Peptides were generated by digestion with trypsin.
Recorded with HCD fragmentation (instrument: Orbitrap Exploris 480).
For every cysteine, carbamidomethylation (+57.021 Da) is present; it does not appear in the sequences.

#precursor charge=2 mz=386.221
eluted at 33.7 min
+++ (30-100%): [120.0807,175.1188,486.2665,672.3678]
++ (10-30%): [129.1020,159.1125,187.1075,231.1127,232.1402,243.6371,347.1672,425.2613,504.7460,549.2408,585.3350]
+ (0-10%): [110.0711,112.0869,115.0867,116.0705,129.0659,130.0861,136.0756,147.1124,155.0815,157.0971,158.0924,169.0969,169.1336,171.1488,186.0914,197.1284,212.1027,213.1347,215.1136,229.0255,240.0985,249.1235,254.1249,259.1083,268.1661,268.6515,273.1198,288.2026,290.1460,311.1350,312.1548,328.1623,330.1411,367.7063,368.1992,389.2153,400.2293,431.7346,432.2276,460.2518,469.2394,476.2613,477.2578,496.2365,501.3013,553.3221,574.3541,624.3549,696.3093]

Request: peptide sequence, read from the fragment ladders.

The neutral mass of the precursor (m/z 386.221, 2+) is 770.427 Da.

y series, C-terminal end first, starting from the mass of water plus a proton (19.018):
y1 175.1188: +156.1010 = R
y2 290.1460: +115.0272 = D
y3 389.2153: +99.0693 = V
y4 486.2665: +97.0512 = P
y5 585.3350: +99.0685 = V
y6 672.3678: +87.0328 = S
The gap from the last y ion to the whole peptide (MH+) is 99.07, which corresponds to V

The matched peptide reads VSVPVDR and has a calculated mass of 770.429 Da.

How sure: very strong, 99%
Peak annotations: 112.0869: R-NH3 immonium; 158.0924: y1-NH3; 159.1125: a2; 169.0969: b2-H2O; 169.1336: int(VP-CO); 175.1188: y1; 187.1075: b2; 197.1284: int(VP); 243.6371: y4^2+; 268.1661: b3-H2O; 273.1198: y2-NH3; 290.1460: y2; 312.1548: int(PVD); 389.2153: y3; 469.2394: y4-NH3; 486.2665: y4; 585.3350: y5; 672.3678: y6